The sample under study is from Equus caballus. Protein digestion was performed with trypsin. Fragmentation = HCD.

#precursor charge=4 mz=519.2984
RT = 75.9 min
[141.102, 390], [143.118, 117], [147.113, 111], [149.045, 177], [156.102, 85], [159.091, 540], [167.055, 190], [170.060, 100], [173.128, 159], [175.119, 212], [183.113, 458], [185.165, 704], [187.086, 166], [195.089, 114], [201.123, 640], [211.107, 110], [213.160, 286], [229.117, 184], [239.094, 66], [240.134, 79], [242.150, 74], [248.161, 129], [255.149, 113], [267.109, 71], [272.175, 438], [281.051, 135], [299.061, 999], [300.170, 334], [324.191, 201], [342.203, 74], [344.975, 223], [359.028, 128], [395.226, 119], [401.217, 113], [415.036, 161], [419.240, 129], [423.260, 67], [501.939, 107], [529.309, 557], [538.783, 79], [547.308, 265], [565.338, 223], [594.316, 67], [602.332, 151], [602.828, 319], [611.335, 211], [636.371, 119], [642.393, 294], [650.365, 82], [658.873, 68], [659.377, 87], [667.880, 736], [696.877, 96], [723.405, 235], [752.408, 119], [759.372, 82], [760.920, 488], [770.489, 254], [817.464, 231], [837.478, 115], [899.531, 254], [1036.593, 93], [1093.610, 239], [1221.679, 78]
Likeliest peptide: EVLVLWLQGHEKLPREK, 99%
Elemental formula: C96H156N26O25
Share of listed intensity explained: 60%
Bond coverage: 13 of 16
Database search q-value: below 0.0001
Neutral mass: 2073.164 Da
Order taken from the database: E1-V2, P14-E16
Ion assignments:
m/z 147.113: y1
m/z 529.309: y4
m/z 642.393: y5
m/z 770.489: y6
m/z 899.531: y7
m/z 1036.593: y8
m/z 1093.610: y9
m/z 547.308: y9^2
m/z 1221.679: y10
m/z 611.335: y10^2
m/z 667.880: y11^2
m/z 760.920: y12^2
m/z 817.464: y13^2
m/z 229.117: b2
m/z 342.203: b3
m/z 602.332: y10-H2O^2
m/z 602.828: y10-NH3^2
m/z 658.873: y11-H2O^2
m/z 752.408: y12-NH3^2
m/z 211.107: b2-H2O
m/z 324.191: b3-H2O
m/z 423.260: b4-H2O
m/z 201.123: a2
m/z 185.165: VL-CO internal
m/z 195.089: GH internal
m/z 213.160: VL internal
m/z 242.150: LQ internal
m/z 267.109: HE internal
m/z 272.175: LW-CO internal
m/z 300.170: LW internal
m/z 159.091: immonium W
m/z 659.377: y11-H2O^2 isotope